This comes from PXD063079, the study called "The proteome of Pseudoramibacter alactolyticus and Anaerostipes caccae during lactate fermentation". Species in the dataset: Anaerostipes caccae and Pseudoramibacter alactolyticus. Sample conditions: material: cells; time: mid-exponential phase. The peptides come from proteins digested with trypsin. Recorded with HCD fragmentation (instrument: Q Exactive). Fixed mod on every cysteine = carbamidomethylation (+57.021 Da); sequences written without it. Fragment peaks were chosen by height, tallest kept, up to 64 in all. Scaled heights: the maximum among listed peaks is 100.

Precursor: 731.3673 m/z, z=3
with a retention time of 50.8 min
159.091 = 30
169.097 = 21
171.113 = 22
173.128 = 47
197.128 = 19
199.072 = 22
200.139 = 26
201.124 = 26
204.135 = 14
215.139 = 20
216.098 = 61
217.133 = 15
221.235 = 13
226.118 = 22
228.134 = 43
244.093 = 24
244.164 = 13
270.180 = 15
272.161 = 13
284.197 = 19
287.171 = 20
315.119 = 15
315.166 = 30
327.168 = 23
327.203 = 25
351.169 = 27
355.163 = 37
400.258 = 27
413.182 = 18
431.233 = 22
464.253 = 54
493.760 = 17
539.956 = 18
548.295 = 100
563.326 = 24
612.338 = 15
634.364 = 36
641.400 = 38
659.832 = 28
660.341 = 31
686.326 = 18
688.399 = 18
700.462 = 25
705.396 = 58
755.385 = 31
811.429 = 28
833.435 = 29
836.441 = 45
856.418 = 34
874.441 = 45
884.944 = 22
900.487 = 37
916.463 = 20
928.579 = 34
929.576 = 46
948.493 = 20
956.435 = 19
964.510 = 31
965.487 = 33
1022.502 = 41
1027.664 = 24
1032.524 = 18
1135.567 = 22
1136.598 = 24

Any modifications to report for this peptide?
Yes, it bears oxidation on M4 and oxidation on M21.

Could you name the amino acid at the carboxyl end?
K, that is, lysine.

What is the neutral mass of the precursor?
Using (m/z − 1.00728) × 3, the mass is 2191.080 Da.

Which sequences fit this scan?
GILM(ox)QDTVPAGEGAMAAVLGM(ox)K, near certain

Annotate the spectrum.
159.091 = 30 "?"
169.097 = 21 "?"
171.113 = 22 "b2"
173.128 = 47 "?"
197.128 = 19 "?"
199.072 = 22 "?"
200.139 = 26 "?"
201.124 = 26 "?"
204.135 = 14 "?"
215.139 = 20 "?"
216.098 = 61 "?"
217.133 = 15 "?"
221.235 = 13 "?"
226.118 = 22 "internal-PAG"
228.134 = 43 "?"
244.093 = 24 "internal-GEG"
244.164 = 13 "?"
270.180 = 15 "internal-VLG"
272.161 = 13 "?"
284.197 = 19 "b3"
287.171 = 20 "y3-64"
315.119 = 15 "?"
315.166 = 30 "?"
327.168 = 23 "?"
327.203 = 25 "?"
351.169 = 27 "y3"
355.163 = 37 "internal-PAGE"
400.258 = 27 "y4-64"
413.182 = 18 "?"
431.233 = 22 "b4"
464.253 = 54 "y4"
493.760 = 17 "?"
539.956 = 18 "?"
548.295 = 100 "?"
563.326 = 24 "y5"
612.338 = 15 "?"
634.364 = 36 "y6"
641.400 = 38 "y7-64"
659.832 = 28 "y14^2"
660.341 = 31 "?"
686.326 = 18 "?"
688.399 = 18 "?"
700.462 = 25 "?"
705.396 = 58 "y7"
755.385 = 31 "?"
811.429 = 28 "?"
833.435 = 29 "?"
836.441 = 45 "y8"
856.418 = 34 "b8-18"
874.441 = 45 "b8"
884.944 = 22 "?"
900.487 = 37 "?"
916.463 = 20 "?"
928.579 = 34 "?"
929.576 = 46 "?"
948.493 = 20 "?"
956.435 = 19 "?"
964.510 = 31 "y10"
965.487 = 33 "?"
1022.502 = 41 "?"
1027.664 = 24 "?"
1032.524 = 18 "?"
1135.567 = 22 "?"
1136.598 = 24 "?"

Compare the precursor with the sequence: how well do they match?
Since the calculated m/z is 731.3635, the error works out to +5.2 ppm.

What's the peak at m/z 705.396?
m/z 705.396 is y7: the last 7 residues (AAVLGMK), charge 1+.

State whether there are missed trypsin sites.
The peptide contains none.

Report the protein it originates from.
Malonyl CoA-acyl carrier protein transacylase (fabD, B0MI40, Anaerostipes caccae), residues 127 to 148.